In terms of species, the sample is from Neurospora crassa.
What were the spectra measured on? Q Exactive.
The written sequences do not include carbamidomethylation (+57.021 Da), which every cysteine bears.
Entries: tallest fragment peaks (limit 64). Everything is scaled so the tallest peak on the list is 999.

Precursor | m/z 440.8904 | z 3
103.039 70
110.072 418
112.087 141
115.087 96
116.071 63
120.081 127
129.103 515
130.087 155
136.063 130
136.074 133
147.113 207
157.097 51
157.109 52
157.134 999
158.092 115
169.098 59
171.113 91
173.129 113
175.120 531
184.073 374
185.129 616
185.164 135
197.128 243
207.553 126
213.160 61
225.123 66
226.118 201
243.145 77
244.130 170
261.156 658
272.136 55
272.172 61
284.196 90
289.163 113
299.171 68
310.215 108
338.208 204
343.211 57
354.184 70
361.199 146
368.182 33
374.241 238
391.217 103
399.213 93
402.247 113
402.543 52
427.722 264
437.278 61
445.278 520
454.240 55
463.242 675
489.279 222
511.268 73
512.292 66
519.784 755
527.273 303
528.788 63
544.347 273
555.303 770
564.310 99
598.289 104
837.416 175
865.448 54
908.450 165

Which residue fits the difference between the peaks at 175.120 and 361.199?
Gap: 186.079 | Match: tryptophan (W) | Residue mass: 186.079

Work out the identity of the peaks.
mz,ion
175.12,y1
361.20,y2
185.13,b2
157.11,y1-18
158.09,y1-17
527.27,y4-98
399.21,y6-98^2
427.72,y7-98^2
463.24,y8-98^2
519.78,y9-98^2
555.30,y10-98^2
157.13,a2
112.09,imm R-17

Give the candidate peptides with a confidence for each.
* IALAGNRPS[Phospho]WR (prob. 0.99)

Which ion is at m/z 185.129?
m/z 185.129 is labelled b2, which refers to the first 2 residues (IA), charge 1+.